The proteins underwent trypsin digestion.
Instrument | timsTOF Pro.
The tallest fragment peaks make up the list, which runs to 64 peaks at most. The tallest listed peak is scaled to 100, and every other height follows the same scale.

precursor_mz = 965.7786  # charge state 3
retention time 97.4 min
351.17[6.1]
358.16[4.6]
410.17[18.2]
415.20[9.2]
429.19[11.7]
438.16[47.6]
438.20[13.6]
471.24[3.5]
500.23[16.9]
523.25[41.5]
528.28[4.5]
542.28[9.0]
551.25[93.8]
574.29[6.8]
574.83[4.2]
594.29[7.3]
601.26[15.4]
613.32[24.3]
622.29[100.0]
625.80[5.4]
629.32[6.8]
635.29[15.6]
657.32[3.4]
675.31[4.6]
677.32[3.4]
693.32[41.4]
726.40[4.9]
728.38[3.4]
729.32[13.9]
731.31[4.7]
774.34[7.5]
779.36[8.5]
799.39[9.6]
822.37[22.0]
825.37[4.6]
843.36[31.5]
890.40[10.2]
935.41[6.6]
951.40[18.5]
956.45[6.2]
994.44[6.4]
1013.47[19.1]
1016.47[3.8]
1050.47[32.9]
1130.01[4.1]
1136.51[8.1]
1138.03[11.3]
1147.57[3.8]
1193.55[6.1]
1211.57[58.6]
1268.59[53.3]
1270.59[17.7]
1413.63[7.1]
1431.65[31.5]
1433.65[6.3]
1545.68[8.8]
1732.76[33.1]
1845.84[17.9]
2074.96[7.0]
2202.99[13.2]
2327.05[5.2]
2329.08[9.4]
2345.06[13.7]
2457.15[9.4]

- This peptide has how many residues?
  25 residues in total.

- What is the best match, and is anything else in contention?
  (-17.03)-QYYIAAEEVIWDYGPTGINQYSGM(+15.99)K
Certainty: 99%

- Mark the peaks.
  622.29 = b5; 551.25 = b4; 1211.57 = y11; 1268.59 = y12; 438.16 = b3; 523.25 = a4; 693.32 = b6; 1732.76 = y15; 1050.47 = b9; 843.36 = y7; 1431.65 = y13; 822.37 = b7; 1013.47 = y9; 951.40 = b8; 410.17 = a3; 1845.84 = y16; 601.26 = y5; 729.32 = y6; 2345.06 = y21; 438.20 = y4; 2202.99 = y19; 429.19 = int(AEEV); 415.20 = int(IWD); 779.36 = y7-CH4SO; 594.29 = a5; 1413.63 = y13-H2O; 956.45 = y8; 351.17 = y3; 1193.55 = y11-H2O; 625.80 = y12-H2O++; 2327.05 = y21-H2O; 675.31 = b6-H2O; 358.16 = int(EEV); 528.28 = int(EVIW); 1147.57 = y11-CH4SO; 471.24 = int(EEVI)

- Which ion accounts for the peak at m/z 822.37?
  m/z 822.37 = b7; the first 7 residues (QYYIAAE), charge 1+.

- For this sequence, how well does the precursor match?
  The calculated m/z equals 965.7776; accordingly, the error equals +1.1 ppm.